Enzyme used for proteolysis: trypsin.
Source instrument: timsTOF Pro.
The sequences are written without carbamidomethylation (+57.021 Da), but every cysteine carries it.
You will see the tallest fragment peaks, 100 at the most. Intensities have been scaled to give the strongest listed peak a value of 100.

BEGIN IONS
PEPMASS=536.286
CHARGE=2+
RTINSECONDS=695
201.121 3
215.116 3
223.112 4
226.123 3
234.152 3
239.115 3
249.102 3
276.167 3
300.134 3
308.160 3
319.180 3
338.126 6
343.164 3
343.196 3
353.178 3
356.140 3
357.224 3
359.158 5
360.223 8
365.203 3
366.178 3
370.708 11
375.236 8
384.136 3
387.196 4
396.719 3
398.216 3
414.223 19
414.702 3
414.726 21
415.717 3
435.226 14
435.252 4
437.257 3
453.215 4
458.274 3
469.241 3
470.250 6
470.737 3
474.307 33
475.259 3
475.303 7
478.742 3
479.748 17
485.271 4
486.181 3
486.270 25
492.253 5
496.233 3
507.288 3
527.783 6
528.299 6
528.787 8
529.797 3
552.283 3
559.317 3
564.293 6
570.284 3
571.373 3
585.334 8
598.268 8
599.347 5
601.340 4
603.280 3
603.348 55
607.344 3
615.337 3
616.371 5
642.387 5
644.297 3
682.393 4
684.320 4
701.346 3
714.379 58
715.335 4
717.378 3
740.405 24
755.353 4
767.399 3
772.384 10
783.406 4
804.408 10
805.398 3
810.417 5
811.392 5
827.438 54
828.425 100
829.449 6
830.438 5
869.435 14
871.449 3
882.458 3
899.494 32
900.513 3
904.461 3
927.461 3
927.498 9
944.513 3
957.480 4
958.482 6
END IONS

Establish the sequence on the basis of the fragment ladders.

Since the precursor at m/z 536.286 has charge 2+, its neutral mass is 1070.557 Da.

With water plus a proton (19.018) as the starting point, the y ladder from the C-terminus reads:
y2 276.167: +257.149 = tentatively E + K, or R + T, order unknown
y3 375.236: +99.069 = V
y4 474.307: +99.071 = V
y5 603.348: +129.041 = E
y6 740.405: +137.057 = H
y7 827.438: +87.033 = S
y8 958.482: +131.044 = M
MH+ exceeds the last y ion by 113.08, corresponding to L/I

Result: LMSHEVV[257.149 Da], incomplete where a mass is shown. Each L may be isoleucine.

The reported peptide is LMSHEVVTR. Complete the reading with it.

257.149: TR, 257.149 by calculation
Whole peptide: calculated 1070.554 Da, measured 1070.557.

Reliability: confident, 99%
Ion assignments: [(276.167, "y2"), (375.236, "y3"), (474.307, "y4"), (603.348, "y5"), (740.405, "y6"), (370.708, "y6²⁺"), (827.438, "y7"), (414.223, "y7²⁺"), (958.482, "y8"), (479.748, "y8²⁺"), (598.268, "b5"), (357.224, "y3-H2O"), (585.334, "y5-H2O"), (810.417, "y7-NH3"), (470.737, "y8-H2O²⁺"), (356.140, "MSH internal"), (366.178, "HEV internal")]